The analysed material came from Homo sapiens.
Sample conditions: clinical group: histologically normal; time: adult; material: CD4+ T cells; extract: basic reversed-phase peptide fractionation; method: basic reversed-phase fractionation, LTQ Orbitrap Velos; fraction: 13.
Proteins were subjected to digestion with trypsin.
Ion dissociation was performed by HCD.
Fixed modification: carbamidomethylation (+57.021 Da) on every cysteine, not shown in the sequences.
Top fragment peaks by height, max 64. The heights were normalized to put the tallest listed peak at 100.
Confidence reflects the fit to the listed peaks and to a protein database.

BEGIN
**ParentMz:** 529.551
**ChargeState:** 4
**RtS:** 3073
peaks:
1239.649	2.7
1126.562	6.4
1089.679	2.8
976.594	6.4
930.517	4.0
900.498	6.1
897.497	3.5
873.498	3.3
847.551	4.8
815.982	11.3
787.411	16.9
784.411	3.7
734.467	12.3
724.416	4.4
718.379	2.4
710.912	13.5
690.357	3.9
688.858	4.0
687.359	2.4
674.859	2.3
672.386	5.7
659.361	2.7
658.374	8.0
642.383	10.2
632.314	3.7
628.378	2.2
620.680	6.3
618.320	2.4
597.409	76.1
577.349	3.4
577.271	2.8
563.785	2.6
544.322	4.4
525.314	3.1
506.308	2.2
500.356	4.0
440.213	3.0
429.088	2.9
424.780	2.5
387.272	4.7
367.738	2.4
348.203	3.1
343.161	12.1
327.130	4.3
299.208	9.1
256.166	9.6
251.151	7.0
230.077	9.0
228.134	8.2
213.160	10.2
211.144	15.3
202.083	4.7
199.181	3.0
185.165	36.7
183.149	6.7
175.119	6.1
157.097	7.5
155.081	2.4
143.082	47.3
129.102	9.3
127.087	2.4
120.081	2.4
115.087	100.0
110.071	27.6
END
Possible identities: {"[+43.0058]-VINDPIHGHIELHPLLVR": "confident, 99%"}
Modified residues: carbamylation on the N-terminus
Formula: C96H155N29O25
Calculated monoisotopic mass: 2114.1749 Da
Explained intensity: 80%
Bonds covered: 14 of 17
Organism: Homo sapiens
Precursor neutral mass: 2114.175 Da
Annotation: {"y1": 175.119, "y3": 387.272, "y4": 500.356, "y5": 597.409, "y5 2+": 299.208, "y6": 734.467, "y6 2+": 367.738, "y7": 847.551, "y8": 976.594, "y9": 1089.679, "y11 2+": 642.383, "y12 2+": 710.912, "y14 2+": 815.982, "y14 3+": 544.322, "y15 2+": 873.498, "y16 2+": 930.517, "y16 3+": 620.680, "y17 3+": 658.374, "b1": 143.082, "b2": 256.166, "a1": 115.087, "internal PI-CO": 183.149, "internal LV-CO": 185.165, "internal ND-CO": 202.083, "internal PI": 211.144, "internal LV": 213.160, "internal IN": 228.134, "internal ND": 230.077, "internal IH": 251.151, "internal NDP": 327.130, "internal IND": 343.161, "internal PIH": 348.203, "internal INDP": 440.213, "imm. H": 110.071}